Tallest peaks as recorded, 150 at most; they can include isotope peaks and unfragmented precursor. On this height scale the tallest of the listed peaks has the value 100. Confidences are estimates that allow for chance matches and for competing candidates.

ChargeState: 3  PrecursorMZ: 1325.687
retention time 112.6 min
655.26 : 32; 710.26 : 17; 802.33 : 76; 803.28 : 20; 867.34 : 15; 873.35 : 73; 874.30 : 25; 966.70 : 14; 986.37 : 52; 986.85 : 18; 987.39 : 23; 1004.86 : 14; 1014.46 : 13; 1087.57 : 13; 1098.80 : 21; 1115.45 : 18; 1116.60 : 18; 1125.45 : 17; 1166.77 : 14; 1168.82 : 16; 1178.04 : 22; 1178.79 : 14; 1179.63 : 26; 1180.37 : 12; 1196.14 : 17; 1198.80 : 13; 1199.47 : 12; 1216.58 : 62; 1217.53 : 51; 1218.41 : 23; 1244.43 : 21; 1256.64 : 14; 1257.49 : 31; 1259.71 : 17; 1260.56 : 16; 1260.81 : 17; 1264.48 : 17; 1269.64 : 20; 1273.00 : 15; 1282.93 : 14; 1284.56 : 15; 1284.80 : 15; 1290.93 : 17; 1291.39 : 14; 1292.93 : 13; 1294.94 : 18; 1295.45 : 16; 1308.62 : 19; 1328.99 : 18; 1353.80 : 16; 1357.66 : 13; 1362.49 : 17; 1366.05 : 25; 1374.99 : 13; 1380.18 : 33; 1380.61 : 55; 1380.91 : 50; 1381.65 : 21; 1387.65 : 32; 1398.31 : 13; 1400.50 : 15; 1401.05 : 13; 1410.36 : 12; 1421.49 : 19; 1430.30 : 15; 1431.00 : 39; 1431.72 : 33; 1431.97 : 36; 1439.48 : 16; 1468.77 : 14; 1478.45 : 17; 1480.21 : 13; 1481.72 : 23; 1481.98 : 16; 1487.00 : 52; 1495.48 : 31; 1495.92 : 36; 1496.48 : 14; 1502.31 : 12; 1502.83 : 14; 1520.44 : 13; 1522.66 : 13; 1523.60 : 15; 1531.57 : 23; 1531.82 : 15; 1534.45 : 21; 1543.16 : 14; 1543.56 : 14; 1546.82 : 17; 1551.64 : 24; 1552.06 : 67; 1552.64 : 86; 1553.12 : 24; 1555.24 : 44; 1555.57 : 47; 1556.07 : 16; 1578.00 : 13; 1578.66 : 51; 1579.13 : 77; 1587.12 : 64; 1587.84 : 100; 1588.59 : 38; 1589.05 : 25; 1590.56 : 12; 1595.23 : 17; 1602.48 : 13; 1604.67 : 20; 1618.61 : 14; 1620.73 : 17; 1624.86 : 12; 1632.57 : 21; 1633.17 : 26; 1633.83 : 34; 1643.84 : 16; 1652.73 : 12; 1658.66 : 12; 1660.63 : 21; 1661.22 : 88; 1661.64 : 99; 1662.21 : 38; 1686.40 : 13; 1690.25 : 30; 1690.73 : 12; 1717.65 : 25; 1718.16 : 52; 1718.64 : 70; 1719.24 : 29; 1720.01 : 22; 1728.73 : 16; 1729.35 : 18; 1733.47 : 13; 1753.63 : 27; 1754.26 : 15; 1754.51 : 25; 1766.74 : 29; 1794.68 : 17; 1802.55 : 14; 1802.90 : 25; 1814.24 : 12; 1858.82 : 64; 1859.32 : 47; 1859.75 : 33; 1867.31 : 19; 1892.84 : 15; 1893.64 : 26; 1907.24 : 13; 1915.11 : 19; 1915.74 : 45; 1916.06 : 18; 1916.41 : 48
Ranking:
#1 ILQDQLGVFVNFDEPQKETEEEAVTELAFNPALLK (0.90)
PTMs: none
Neutral mass: 3974.039 Da
Order not shown by the fragments: I1-V8, N11-E14, P15-E22, A23-V24, P31-L33
Peaks accounted for: 655.26 y(6) | 802.33 y(7) | 803.28 y(7) 13C | 867.34 b(8) | 873.35 y(8) | 874.30 y(8) 13C | 986.37 y(9) or b(17)++ | 1014.46 b(9) | 1115.45 y(10) | 1216.58 y(11) | 1217.53 y(11) 13C | 1294.94 b(22)++ | 1380.61 b(24)++ | 1431.00 b(25)++ | 1431.72 y(25)++ | 1495.48 b(26)++ | 1552.06 b(27)++ | 1555.24 y(27)++ | 1587.12 b(28)++ | 1618.61 b(14) | 1661.22 b(29)++ | 1718.16 b(30)++ | 1858.82 b(33)++ | 1915.11 b(34)++

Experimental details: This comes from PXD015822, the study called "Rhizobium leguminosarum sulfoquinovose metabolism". Taxonomy: Rhizobium cf. leguminosarum. The sample: material: whole cell lysate; treatment: sulfoquinovose. Peptides were produced with trypsin as the protease. MS/MS on LTQ Orbitrap Elite, fragmentation by CID. Fragment m/z values are accurate only to about 0.5.